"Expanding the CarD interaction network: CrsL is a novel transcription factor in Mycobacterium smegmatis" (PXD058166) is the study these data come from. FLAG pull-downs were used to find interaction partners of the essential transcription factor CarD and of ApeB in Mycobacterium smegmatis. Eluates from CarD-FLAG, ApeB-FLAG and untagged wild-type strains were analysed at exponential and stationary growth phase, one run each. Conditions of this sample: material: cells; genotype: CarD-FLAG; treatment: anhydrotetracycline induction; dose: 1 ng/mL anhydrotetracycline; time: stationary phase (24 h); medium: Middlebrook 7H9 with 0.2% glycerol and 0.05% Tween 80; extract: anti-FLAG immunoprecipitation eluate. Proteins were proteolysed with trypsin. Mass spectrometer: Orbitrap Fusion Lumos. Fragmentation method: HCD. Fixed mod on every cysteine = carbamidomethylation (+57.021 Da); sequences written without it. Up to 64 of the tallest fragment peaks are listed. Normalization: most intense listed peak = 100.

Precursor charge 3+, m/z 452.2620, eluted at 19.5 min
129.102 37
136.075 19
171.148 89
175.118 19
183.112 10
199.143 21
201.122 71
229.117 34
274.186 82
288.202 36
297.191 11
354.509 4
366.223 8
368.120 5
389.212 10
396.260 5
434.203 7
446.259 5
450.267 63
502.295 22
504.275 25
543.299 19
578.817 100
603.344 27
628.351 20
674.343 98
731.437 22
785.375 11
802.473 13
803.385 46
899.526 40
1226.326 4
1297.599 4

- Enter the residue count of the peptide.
  13 residues long.

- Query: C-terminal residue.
  Arginine (R)

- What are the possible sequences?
  VVAGEPAKVSELR
Confidence in the match: high

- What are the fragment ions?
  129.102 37 ?
136.075 19 ?
171.148 89 a2
175.118 19 y1
183.112 10 ?
199.143 21 b2
201.122 71 ?
229.117 34 ?
274.186 82 ?
288.202 36 y2
297.191 11 int(PAK)
354.509 4 ?
366.223 8 y6++
368.120 5 ?
389.212 10 ?
396.260 5 int(PAKV)
434.203 7 ?
446.259 5 precursor-H2O+++
450.267 63 y8++
502.295 22 ?
504.275 25 y4
543.299 19 y10++
578.817 100 y11++
603.344 27 y5
628.351 20 y12++
674.343 98 ?
731.437 22 y6
785.375 11 ?
802.473 13 y7
803.385 46 ?
899.526 40 y8
1226.326 4 ?
1297.599 4 ?
Probably mixed in: VEGDLDVR (2+), giving 229.117 b2; 274.186 y2; 389.212 y3; 502.295 y4; 674.343 y6; 803.385 y7